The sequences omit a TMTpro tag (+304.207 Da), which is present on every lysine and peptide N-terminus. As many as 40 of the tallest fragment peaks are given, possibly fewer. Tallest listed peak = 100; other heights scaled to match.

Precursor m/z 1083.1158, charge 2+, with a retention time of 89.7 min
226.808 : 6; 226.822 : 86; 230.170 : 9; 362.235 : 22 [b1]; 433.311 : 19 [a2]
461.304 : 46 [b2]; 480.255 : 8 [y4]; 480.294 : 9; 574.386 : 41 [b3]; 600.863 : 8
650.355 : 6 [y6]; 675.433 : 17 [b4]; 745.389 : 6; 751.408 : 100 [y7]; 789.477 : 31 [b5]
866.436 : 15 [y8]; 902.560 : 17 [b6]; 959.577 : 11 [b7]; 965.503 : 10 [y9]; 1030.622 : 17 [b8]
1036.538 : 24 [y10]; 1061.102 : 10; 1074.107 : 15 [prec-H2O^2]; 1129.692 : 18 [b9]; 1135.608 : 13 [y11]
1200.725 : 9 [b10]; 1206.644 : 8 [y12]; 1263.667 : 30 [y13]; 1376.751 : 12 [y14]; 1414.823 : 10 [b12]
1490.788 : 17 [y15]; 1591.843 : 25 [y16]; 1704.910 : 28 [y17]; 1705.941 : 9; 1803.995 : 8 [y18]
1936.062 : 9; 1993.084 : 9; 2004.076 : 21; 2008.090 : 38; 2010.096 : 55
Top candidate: GVLTNLGAVAVDTGIFTGR
Confidence: 99%
PTMs: only the fixed ones
Mass error: -0.3 ppm
Explained intensity: 68%
Backbone bonds with an ion: 14 of 18
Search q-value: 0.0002
Observed mass: 2164.217 Da

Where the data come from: Protein cleavage by trypsin. Tandem mass spectra were obtained on Orbitrap Fusion Lumos.